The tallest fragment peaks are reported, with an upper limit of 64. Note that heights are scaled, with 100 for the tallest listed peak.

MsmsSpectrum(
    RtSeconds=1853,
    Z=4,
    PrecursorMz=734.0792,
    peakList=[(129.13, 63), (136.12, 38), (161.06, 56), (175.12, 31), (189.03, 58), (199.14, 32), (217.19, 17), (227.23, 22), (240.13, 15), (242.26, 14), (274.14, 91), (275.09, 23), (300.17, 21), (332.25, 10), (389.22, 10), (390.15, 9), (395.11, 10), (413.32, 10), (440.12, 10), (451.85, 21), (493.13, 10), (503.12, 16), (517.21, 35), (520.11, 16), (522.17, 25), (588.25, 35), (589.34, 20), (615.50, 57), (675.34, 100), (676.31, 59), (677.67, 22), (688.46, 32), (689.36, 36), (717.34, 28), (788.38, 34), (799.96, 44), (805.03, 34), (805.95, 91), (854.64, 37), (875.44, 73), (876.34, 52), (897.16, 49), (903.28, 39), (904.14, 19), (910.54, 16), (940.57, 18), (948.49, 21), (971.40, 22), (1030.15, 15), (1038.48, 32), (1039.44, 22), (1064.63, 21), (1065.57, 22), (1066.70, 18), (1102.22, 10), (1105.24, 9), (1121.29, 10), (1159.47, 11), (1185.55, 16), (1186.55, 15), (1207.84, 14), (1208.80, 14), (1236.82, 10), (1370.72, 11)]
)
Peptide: TSESDPGQHTEQHEGQFYSLSAQDVR
Reliability: firm, 99%
Alternative assignments: none
Modifications: none; Chemical formula: C122H181N37O48; Monoisotopic mass: 2932.2860 Da; Precursor error: +0.6 ppm; Share of listed intensity explained: 46%; Backbone bonds with an ion: 14 of 25
Fragment assignments: 136.12 [immonium Y], 161.06 [a2], 175.12 [y1], 189.03 [b2], 274.14 [y2], 389.22 [y3], 517.21 [y4], 520.11 [b5], 522.17 [b14 3+], 588.25 [y5], 675.34 [y6], 788.38 [y7], 875.44 [y8], 876.34 [y8 13C], 948.49 [b17 2+], 1030.15 [b18 2+], 1038.48 [y9], 1039.44 [y9 13C], 1064.63 [b19-H2O 2+], 1159.47 [y20 2+], 1185.55 [y10], 1186.55 [y10 13C], 1207.84 [y21 2+], 1208.80 [b22 2+], 1370.72 [y12]

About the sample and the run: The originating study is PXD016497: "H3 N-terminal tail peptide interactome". Biological source: Xenopus laevis. Sample details: material: egg extract; extract: biotinylated H3.3 N-terminal tail peptide pull-down, streptavidin beads. The digesting enzyme was trypsin. Precursors were fragmented using HCD; instrument: Orbitrap Fusion. Fragment tolerance: 0.5 m/z.